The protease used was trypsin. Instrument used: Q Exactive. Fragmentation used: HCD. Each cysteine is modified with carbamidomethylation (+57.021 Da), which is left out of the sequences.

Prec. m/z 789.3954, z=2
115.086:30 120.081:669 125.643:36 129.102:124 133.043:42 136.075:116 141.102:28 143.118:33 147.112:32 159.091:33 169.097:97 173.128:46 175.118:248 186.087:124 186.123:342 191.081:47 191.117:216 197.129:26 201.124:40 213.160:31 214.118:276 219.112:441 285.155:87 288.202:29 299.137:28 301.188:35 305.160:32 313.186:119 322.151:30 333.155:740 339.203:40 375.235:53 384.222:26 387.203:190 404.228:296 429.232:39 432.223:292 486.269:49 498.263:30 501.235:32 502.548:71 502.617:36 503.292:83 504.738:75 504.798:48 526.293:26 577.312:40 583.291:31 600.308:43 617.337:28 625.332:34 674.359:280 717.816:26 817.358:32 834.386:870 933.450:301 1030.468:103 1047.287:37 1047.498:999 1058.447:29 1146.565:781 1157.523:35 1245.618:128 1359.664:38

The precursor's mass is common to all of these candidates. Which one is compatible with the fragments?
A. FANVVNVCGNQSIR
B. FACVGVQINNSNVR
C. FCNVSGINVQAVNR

Answer A: FANVVNVCGNQSIR. Matched b and y ion counts: 14 for A, 3 for B and 1 for C.

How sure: secure
Annotation:
120.081 → imm. F
133.043 → imm. C(cam)
173.128 → int. SI-CO
175.118 → y1
186.087 → int. AN
186.123 → int. NV-CO
191.117 → a2
201.124 → int. SI
214.118 → int. NV
219.112 → b2
285.155 → int. ANV
288.202 → y2
305.160 → a3
313.186 → int. NVV
333.155 → b3
375.235 → y3
384.222 → int. ANVV
404.228 → a4
432.223 → b4
486.269 → y4-NH3
503.292 → y4
600.308 → y5-NH3
617.337 → y5
674.359 → y6
817.358 → y7-NH3
834.386 → y7
933.450 → y8
1030.468 → y9-NH3
1047.498 → y9
1146.565 → y10
1359.664 → y12